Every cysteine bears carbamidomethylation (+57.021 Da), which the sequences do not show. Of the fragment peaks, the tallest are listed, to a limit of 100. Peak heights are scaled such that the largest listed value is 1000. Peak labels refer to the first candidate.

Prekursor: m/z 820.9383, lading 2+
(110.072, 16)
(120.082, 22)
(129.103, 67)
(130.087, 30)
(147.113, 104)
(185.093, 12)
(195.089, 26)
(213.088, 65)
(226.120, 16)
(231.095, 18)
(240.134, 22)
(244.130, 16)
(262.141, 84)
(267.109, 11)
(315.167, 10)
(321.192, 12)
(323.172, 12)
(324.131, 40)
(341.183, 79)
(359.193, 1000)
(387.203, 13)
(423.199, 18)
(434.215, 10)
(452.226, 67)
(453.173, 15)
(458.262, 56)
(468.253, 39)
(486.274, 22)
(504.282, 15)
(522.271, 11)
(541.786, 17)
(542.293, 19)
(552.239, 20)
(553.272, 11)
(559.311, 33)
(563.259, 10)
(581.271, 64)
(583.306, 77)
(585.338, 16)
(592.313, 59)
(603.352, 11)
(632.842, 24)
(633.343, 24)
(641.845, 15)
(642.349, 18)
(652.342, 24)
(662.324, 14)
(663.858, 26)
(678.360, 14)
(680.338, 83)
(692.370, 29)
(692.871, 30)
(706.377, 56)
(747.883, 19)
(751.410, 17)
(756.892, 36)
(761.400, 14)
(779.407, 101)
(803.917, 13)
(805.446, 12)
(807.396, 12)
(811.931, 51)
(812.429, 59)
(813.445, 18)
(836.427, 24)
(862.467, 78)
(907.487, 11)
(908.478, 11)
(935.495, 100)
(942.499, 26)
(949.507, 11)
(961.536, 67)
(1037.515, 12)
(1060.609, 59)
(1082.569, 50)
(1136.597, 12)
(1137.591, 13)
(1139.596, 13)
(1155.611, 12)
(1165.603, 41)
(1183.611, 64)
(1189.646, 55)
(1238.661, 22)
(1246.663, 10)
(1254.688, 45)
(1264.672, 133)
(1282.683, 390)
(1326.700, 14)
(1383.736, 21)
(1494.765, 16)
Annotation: {"147.113": "y1", "262.141": "y2", "359.193": "y3", "458.262": "y4", "559.311": "y5", "706.377": "y6", "805.446": "y7", "862.467": "y8", "961.536": "y9", "1060.609": "y10", "1189.646": "y11", "1326.700": "y12", "663.858": "y12++", "1383.736": "y13", "692.370": "y13++", "756.892": "y14++", "315.167": "b3", "452.226": "b4", "581.271": "b5", "680.338": "b6", "779.407": "b7", "836.427": "b8", "935.495": "b9", "468.253": "b9++", "1082.569": "b10", "541.786": "b10++", "1183.611": "b11", "592.313": "b11++", "1282.683": "b12", "641.845": "b12++", "1494.765": "b14", "747.883": "b14++", "129.103": "y1-H2O", "130.087": "y1-NH3", "244.130": "y2-H2O", "341.183": "y3-H2O", "240.134": "b2-H2O", "434.215": "b4-H2O", "563.259": "b5-H2O", "662.324": "b6-H2O", "761.400": "b7-H2O", "1165.603": "b11-H2O", "583.306": "b11-H2O++", "1264.672": "b12-H2O", "632.842": "b12-H2O++", "553.272": "a5", "652.342": "a6", "751.410": "a7", "1155.611": "a11", "1254.688": "a12", "811.931": "precursor-H2O++", "812.429": "precursor-NH3++", "185.093": "internal PD-CO", "195.089": "internal GH", "213.088": "internal PD", "267.109": "internal HE", "324.131": "internal EGH", "423.199": "internal GHEV", "453.173": "internal EGHE", "110.072": "imm. H", "120.082": "imm. F", "633.343": "b12-H2O++ isotope", "642.349": "b12++ isotope", "692.871": "y13++ isotope"}
Peptide matches:
1. KEGHEVVGVFTVPDK [almost certain, 99%]
Calculated mass: 1639.8570 Da
Explained intensity: 91%
Source protein: Cytosolic 10-formyltetrahydrofolate dehydrogenase (ALDH1L1, O75891)
Position in protein: 21-35
Protein's organism: Homo sapiens
Neutral mass: 1639.862 Da
Order not shown by the fragments: none

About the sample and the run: The sample was taken from Homo sapiens. enzyme=trypsin. Fragmentation = HCD.